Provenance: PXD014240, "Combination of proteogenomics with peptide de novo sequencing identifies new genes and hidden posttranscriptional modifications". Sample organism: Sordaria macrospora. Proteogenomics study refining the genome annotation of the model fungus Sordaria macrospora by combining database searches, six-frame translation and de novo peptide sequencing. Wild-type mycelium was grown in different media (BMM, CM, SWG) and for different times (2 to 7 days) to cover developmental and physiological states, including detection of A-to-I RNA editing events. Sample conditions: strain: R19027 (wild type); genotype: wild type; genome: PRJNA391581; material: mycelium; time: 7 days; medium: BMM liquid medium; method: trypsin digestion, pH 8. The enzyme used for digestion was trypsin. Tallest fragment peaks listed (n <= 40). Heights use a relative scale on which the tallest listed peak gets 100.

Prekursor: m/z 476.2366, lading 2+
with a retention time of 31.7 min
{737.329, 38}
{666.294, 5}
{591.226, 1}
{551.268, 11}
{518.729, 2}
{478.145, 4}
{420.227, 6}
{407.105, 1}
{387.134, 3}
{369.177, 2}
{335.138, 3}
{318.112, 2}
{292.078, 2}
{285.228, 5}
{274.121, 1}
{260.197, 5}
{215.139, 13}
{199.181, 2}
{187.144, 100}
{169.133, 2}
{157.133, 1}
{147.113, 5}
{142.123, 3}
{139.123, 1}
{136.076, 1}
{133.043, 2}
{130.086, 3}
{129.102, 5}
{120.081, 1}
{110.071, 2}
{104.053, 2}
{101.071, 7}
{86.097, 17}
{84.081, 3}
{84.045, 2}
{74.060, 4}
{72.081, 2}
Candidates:
* TIADMC(+57.02)LK, probability 99%
Modifications: carbamidomethylation on C6; Formula: C39H70N10O13S2; Mass error: +2.2 ppm; Share of listed intensity explained: 85%; Backbone bonds with an ion: 6 of 7; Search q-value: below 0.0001; Organism: Sordaria macrospora; Precursor neutral mass: 950.459 Da; Order taken from the database: T1-I2
Peak labels:
{737.329, 38} "y6"
{666.294, 5} "y5"
{591.226, 1} "n/a"
{551.268, 11} "y4"
{518.729, 2} "n/a"
{478.145, 4} "internal ADMC(+57.02)"
{420.227, 6} "y3"
{407.105, 1} "internal DMC(+57.02)"
{387.134, 3} "n/a"
{369.177, 2} "n/a"
{335.138, 3} "n/a"
{318.112, 2} "internal ADM"
{292.078, 2} "internal MC(+57.02)"
{285.228, 5} "n/a"
{274.121, 1} "internal C(+57.02)L"
{260.197, 5} "y2"
{215.139, 13} "b2"
{199.181, 2} "n/a"
{187.144, 100} "a2"
{169.133, 2} "n/a"
{157.133, 1} "n/a"
{147.113, 5} "y1"
{142.123, 3} "n/a"
{139.123, 1} "n/a"
{136.076, 1} "n/a"
{133.043, 2} "Imm-C(cam)"
{130.086, 3} "y1-17"
{129.102, 5} "y1-18"
{120.081, 1} "n/a"
{110.071, 2} "n/a"
{104.053, 2} "Imm-M"
{101.071, 7} "n/a"
{86.097, 17} "Imm-L/I"
{84.081, 3} "Imm-K-17"
{84.045, 2} "n/a"
{74.060, 4} "a1"
{72.081, 2} "n/a"